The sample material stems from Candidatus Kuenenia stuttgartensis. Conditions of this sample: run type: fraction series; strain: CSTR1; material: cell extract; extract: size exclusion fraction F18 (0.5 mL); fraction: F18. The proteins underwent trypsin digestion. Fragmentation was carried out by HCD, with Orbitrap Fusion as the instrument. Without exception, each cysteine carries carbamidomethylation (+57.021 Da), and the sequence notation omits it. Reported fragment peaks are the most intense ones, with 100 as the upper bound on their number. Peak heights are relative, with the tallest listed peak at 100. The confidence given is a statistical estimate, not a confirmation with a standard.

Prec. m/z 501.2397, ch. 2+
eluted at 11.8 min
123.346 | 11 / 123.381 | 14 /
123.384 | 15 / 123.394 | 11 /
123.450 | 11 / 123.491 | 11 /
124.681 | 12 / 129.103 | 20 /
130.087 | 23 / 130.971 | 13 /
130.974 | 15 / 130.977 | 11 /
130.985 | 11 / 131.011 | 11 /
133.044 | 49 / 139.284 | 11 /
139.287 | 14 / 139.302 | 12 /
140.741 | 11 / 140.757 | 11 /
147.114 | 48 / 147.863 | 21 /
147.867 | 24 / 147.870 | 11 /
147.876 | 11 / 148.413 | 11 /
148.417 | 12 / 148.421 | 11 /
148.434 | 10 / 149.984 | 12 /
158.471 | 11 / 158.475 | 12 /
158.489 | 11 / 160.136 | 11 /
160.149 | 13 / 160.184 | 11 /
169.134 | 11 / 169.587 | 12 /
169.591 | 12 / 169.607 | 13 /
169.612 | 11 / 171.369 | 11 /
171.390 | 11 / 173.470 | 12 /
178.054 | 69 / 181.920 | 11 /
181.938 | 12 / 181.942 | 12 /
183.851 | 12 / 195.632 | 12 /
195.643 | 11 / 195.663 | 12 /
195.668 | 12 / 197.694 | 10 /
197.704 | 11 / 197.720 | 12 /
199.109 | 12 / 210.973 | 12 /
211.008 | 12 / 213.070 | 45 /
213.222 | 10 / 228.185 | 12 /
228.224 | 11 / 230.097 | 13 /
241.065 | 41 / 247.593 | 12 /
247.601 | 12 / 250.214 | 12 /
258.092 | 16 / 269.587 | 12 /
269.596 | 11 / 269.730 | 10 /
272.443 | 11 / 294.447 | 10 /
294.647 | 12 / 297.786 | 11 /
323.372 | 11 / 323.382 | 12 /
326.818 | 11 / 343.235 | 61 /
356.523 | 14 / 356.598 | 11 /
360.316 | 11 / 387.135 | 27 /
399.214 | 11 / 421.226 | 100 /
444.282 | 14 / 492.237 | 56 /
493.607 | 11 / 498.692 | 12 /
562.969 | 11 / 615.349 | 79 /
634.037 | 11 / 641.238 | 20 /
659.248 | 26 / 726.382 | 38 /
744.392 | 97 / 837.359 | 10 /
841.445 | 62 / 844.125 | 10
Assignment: CPEGNTPVK
Posterior probability: 99%
Other contenders: none in contention
Molecular formula: C41H68N12O15S
Calculated monoisotopic mass: 1000.4648 Da
Precursor mass error: +0.1 ppm
Matched intensity: 41%
Species: Kuenenia stuttgartiensis
Residues the ladder does not order: G4-N5, P7-V8
Peak annotations: {"129.103": "y1-18", "130.087": "y1-17", "133.044": "a1", "147.114": "y1", "230.097": "a2", "258.092": "b2", "343.235": "y3", "387.135": "b3", "421.226": "y8(2+)", "444.282": "y4", "492.237": "parent-18(2+)", "615.349": "y6", "641.238": "b6-18", "659.248": "b6", "726.382": "y7-18", "744.392": "y7", "837.359": "b8-18", "841.445": "y8"}